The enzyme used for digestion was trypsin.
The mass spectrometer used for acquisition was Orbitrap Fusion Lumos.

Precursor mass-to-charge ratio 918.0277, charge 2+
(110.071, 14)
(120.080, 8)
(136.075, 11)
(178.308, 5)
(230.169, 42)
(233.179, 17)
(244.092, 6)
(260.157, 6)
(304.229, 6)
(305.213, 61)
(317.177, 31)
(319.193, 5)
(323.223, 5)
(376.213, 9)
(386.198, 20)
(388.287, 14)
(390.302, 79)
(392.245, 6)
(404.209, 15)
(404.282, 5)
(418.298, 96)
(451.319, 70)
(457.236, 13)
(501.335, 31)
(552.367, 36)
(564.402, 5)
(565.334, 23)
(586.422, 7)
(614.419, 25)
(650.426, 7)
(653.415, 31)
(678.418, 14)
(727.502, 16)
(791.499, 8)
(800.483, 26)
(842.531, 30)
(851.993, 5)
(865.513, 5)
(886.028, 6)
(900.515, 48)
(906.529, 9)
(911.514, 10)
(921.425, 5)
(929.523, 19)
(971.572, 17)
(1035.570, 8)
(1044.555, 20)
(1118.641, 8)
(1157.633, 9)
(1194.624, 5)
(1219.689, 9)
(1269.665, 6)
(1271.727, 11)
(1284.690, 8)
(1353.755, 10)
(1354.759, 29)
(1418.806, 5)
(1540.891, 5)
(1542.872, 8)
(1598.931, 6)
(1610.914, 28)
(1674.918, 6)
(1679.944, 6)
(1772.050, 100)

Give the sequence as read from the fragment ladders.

The precursor, m/z 918.0277 with charge state 2+, has neutral mass 1834.041 Da.

Stepping through the y ions from the C-terminus, beginning from water plus a proton (19.018):
y1 451.319: +432.301 = K(+304.21)
y2 552.367: +101.048 = T
y3 653.415: +101.048 = T
y4 800.483: +147.068 = F
y5 929.523: +129.040 = E
y6 1044.555: +115.032 = D
y7 1157.633: +113.078 = L/I
From the final y ion to the whole peptide (MH+): 677.42 = a gap that this step does not resolve

Reading from the N-terminal end, the b series starts at a proton (1.007):
b1 418.298: +417.291 = L/I with the terminal +304.21
b2 565.334: +147.036 = M(+15.99)
b3 678.418: +113.084 = L/I
b4 791.499: +113.081 = L/I
b5 906.529: +115.030 = D
b6 1035.570: +129.041 = E

It matches [+304.2071]-IM[+15.9949]LLDEFTTK[+304.2071], which is 1834.041 Da by calculation. The ladders do not distinguish L from I.

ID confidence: 99%
Identified fragments: 120.080 [immonium F] | 305.213 [cleaved tag] | 390.302 [a1] | 418.298 [b1] | 451.319 [y1] | 501.335 [b2-CH4SO] | 552.367 [y2] | 565.334 [b2] | 614.419 [b3-CH4SO] | 650.426 [a3] | 653.415 [y3] | 678.418 [b3] | 727.502 [b4-CH4SO] | 791.499 [b4] | 800.483 [y4] | 842.531 [b5-CH4SO] | 886.028 [prec-CH4SO++] | 906.529 [b5] | 911.514 [y5-H2O] | 929.523 [y5] | 971.572 [b6-CH4SO] | 1035.570 [b6] | 1044.555 [y6] | 1118.641 [b7-CH4SO] | 1157.633 [y7] | 1219.689 [b8-CH4SO] | 1353.755 [y9-CH4SO]